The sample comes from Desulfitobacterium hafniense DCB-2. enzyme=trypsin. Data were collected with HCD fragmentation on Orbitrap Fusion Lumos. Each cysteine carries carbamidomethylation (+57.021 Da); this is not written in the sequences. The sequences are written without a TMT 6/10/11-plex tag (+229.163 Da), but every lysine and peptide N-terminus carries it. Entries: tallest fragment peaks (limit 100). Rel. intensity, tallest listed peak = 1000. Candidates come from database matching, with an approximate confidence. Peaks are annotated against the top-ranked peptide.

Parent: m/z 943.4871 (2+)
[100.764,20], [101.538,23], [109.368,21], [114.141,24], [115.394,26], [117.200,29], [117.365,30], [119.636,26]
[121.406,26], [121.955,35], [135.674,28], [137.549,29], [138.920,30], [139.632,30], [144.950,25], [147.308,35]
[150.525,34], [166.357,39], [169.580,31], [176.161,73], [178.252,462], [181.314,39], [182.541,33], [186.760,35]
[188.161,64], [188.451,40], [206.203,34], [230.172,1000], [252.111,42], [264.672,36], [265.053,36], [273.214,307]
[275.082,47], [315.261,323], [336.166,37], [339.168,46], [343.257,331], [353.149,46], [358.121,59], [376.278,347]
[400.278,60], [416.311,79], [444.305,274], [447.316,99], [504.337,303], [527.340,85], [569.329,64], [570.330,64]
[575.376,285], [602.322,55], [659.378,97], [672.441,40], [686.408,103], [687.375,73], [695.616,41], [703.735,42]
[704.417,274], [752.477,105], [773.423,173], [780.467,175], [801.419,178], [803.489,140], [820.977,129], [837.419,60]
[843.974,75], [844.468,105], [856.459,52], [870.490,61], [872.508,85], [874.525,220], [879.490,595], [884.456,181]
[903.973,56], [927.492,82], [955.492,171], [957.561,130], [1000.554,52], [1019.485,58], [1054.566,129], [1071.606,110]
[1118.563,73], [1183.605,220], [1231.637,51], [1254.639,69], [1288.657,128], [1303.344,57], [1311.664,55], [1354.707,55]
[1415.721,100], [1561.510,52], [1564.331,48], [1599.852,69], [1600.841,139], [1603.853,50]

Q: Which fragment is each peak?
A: cleaved tag 230.172; a_1 315.261; b_1 343.257; y_1 376.278; a_2 416.311; b_2 444.305; y_2 447.316; y_3 504.337; b_3-CH4SO 527.340; y_4 575.376; y_5-H2O 686.408; b_4-CH4SO 687.375; y_5 704.417; b_5-CH4SO 801.419; y_6 803.489; y_7 874.525; y_8-CH4SO 957.561; b_7-CH4SO 1019.485; y_9-CH4SO 1071.606; b_8-CH4SO 1118.563; y_10-CH4SO 1231.637

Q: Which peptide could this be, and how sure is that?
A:
  LTM[Oxidation]CNM[Oxidation]AVEAGAK	secure

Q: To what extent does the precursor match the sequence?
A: The theoretical value, m/z 943.4829, yields a relative error of +4.4 ppm.

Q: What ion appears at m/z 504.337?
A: The peak at m/z 504.337 is assigned to y_3, which represents the last 3 residues (GAK), charge 1+.